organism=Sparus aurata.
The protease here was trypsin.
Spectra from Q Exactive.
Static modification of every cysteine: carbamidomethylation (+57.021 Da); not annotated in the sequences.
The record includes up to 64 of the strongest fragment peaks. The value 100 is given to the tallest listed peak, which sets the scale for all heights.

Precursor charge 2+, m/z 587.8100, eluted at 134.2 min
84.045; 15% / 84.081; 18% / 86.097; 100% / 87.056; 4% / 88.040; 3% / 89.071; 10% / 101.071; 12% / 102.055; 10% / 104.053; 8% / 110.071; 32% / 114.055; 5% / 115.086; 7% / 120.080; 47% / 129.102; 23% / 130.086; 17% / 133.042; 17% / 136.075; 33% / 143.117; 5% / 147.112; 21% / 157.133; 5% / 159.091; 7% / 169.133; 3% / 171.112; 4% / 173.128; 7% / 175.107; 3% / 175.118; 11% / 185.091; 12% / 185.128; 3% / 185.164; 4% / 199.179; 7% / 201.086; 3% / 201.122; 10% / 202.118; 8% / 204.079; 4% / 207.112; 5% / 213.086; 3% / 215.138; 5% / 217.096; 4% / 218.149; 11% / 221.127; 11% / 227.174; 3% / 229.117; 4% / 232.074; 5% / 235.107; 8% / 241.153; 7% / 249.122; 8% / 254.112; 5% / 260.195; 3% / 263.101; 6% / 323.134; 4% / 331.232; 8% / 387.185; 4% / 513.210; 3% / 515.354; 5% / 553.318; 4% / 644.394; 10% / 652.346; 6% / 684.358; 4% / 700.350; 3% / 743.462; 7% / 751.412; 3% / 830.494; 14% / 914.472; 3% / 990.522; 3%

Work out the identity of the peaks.
ion	m/z
y1	147.112
y2	218.149
y3	331.232
y5	515.354
y6	644.394
y7	743.462
y8	830.494
y9	990.522
b1	114.055
b2	185.091
y1-H2O	129.102
y1-NH3	130.086
y2-NH3	201.122
b5-H2O	513.210
internal SVEA	387.185
imm E-H2O	84.045
imm K-NH3	84.081
imm L/I	86.097
imm E	102.055
imm C(cam)	133.042

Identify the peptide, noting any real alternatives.
(+42.01)-AACSVEALLAK
Conf.: 99%
Lower-ranked matches: -

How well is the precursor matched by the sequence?
By calculation the m/z is 587.8105, which means an error of -0.8 ppm.

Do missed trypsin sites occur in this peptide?
No.

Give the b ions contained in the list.
b1 and b2.

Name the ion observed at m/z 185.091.
Peak m/z 185.091 -> b2: the first 2 residues (AA), charge 1+.